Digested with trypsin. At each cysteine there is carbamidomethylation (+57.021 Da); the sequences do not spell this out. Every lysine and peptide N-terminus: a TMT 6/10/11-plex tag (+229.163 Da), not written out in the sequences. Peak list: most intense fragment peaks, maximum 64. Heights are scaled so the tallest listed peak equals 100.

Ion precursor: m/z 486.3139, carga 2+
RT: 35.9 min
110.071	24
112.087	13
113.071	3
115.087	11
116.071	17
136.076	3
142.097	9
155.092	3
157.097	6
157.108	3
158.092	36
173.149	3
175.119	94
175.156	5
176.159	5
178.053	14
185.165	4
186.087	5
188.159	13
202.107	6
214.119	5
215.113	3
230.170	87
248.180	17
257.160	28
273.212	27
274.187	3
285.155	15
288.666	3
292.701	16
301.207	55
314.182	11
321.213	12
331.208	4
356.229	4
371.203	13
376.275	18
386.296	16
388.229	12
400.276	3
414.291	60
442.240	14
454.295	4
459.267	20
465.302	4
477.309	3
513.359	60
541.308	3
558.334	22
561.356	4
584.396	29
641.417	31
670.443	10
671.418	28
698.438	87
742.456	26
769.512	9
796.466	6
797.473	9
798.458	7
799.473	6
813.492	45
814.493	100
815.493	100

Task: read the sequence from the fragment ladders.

The precursor, m/z 486.3139 with charge state 2+, has neutral mass 970.613 Da.

Reading the y ions from the C-terminus, with water plus a proton (19.018) as the start:
y1 175.119: +156.101 = R
y2 274.187: +99.068 = V
y3 331.208: +57.021 = G
y4 388.229: +57.021 = G
y5 459.267: +71.038 = A
y6 558.334: +99.067 = V
y7 671.418: +113.084 = L/I
Subtract the last y ion from the whole peptide (MH+): 300.20 = A with the terminal +229.16

b ions, from the N-terminus, starting at a proton (1.007):
b1 301.207: +300.200 = A with the terminal +229.16
b2 414.291: +113.084 = L/I
b3 513.359: +99.068 = V
b4 584.396: +71.037 = A
b5 641.417: +57.021 = G
b6 698.438: +57.021 = G
Beyond the last b ion, up to the whole peptide (MH+, less water): 255.17 = possibly R + V

It matches ALVAGGVR, which is 970.613 Da by calculation. The ladders do not distinguish L from I.

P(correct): 0.99
Fragment ions:
- y1, 175.119
- y2, 274.187
- y3, 331.208
- y4, 388.229
- y5, 459.267
- y6, 558.334
- y7, 671.418
- b1, 301.207
- b2, 414.291
- b3, 513.359
- b4, 584.396
- b5, 641.417
- b6, 698.438
- y1-H2O, 157.108
- y1-NH3, 158.092
- y2-NH3, 257.160
- y3-NH3, 314.182
- y4-NH3, 371.203
- y5-NH3, 442.240
- y6-NH3, 541.308
- a1, 273.212
- a2, 386.296
- a6, 670.443
- prec-H2O²⁺, 477.309
- int(GV), 157.097
- int(AGG), 186.087
- int(GGV), 214.119
- int(VAGG), 285.155
- imm. R-NH3, 112.087
- tag ion, 230.170